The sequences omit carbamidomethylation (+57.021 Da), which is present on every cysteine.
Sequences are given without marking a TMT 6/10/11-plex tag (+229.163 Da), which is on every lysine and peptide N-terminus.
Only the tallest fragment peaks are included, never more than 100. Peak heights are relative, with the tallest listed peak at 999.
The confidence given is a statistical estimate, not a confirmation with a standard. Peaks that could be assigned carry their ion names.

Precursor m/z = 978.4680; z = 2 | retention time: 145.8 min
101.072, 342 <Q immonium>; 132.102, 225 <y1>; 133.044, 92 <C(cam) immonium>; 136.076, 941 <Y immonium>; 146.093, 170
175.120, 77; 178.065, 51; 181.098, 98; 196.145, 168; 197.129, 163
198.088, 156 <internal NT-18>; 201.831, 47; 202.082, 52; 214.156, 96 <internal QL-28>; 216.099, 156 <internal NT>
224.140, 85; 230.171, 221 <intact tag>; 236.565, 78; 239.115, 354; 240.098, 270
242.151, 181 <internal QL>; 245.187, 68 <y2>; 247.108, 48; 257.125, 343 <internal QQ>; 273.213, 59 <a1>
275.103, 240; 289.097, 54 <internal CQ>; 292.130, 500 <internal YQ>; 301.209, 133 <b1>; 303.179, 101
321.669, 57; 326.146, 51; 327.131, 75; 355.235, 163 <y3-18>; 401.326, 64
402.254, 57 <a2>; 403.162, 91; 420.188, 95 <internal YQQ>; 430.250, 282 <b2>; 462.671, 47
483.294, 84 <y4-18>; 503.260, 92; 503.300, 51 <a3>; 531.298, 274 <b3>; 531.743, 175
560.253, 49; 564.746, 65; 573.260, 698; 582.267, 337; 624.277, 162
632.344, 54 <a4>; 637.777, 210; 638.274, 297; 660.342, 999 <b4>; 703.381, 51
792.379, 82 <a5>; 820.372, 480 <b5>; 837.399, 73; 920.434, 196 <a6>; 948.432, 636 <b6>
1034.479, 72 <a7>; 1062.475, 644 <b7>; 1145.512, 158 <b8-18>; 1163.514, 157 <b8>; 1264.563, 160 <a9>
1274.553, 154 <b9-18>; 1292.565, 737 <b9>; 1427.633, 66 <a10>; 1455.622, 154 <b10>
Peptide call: AETECQNTEYQQLL [99%]
Mods: only the fixed ones | Theoretical neutral mass: 1954.9145 Da | Precursor mass error: +3.5 ppm | Share of listed intensity explained: 67% | Species: Homo sapiens | Order taken from the database: none

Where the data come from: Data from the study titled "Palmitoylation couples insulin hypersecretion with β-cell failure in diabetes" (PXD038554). The material is from Mus musculus. Recorded for this sample: material: pancreatic islets; extract: acyl-RAC palmitoylated protein enrichment. The protein sample was treated with trypsin for digestion. MS instrument: Q Exactive HF.